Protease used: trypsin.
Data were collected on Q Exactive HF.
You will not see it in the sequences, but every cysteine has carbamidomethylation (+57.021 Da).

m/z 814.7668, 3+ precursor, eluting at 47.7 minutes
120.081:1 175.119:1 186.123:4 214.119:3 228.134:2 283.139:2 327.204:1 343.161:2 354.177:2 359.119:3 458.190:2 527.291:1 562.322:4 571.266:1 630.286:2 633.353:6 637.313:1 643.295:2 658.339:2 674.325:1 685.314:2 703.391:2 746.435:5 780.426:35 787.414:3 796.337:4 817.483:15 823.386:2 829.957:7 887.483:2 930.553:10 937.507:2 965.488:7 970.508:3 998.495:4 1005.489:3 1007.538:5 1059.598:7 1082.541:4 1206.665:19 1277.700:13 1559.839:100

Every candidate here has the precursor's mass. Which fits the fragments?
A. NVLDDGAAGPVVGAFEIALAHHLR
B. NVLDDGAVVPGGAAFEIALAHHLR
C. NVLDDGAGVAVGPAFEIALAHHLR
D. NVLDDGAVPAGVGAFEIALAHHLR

B: NVLDDGAVVPGGAAFEIALAHHLR. Matches among the b and y ions: 12 for A, 16 for B, 12 for C and 13 for D.

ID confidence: high, 99%
Fragment ions: 120.081 is imm(F) | 175.119 is y(1) | 186.123 is a(2) | 214.119 is b(2) | 228.134 is internal GAV | 283.139 is internal PGGA | 327.204 is b(3) | 343.161 is internal DGAV | 354.177 is internal PGGAA | 359.119 is internal DDGA | 562.322 is y(4) | 633.353 is y(5) | 685.314 is b(7) | 703.391 is y(13)^2 | 746.435 is y(6) | 780.426 is y(15)^2 | 817.483 is y(7) | 829.957 is y(16)^2 | 930.553 is y(8) | 1059.598 is y(9) | 1206.665 is y(10) | 1277.700 is y(11) | 1559.839 is y(15)